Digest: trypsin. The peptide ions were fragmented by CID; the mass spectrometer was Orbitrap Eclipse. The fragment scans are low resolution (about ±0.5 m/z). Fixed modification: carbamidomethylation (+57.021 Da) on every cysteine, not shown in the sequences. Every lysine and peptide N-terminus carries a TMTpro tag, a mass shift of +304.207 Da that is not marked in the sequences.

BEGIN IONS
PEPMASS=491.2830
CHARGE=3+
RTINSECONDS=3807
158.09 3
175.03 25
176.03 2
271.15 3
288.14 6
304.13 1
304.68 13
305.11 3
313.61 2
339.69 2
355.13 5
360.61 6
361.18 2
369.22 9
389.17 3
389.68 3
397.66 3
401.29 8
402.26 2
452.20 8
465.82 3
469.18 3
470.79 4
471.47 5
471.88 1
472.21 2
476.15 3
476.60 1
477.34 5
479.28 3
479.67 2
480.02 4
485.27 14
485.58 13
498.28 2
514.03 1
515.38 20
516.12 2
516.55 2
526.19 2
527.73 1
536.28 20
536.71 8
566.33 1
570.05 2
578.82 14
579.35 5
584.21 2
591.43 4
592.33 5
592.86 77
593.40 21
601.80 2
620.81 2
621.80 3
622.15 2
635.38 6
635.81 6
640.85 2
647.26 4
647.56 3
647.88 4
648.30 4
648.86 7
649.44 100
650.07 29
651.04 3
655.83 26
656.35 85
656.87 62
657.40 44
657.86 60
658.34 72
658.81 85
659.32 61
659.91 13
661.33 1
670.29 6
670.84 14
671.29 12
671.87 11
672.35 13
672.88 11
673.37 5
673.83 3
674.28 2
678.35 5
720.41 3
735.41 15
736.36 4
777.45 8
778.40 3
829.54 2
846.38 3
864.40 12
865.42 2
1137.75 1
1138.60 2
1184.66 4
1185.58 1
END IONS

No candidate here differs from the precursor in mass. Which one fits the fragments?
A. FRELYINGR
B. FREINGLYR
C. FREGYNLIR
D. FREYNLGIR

The peptide is FREGYNLIR (C). Matches (b and y ions) = 9 for A, 8 for B, 17 for C and 10 for D.

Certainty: very high
Peak assignments: 158.09 = y1-NH3, 175.03 = y1, 271.15 = y2-NH3, 288.14 = y2, 304.68 = b2^2+, 369.22 = b3^2+, 397.66 = b4^2+, 401.29 = y3, 402.26 = y3 iso1, 452.20 = b1, 479.28 = b5^2+, 485.27 = precursor-H2O^3+, 515.38 = y4, 536.28 = b6^2+, 591.43 = b2-NH3, 592.86 = b7^2+, 649.44 = b8^2+, 678.35 = y5, 720.41 = b3-NH3, 735.41 = y6, 736.36 = y6 iso1, 777.45 = b4-NH3, 778.40 = b4-NH3 iso1, 864.40 = y7, 865.42 = y7 iso1, 1184.66 = b7, 1185.58 = b7 iso1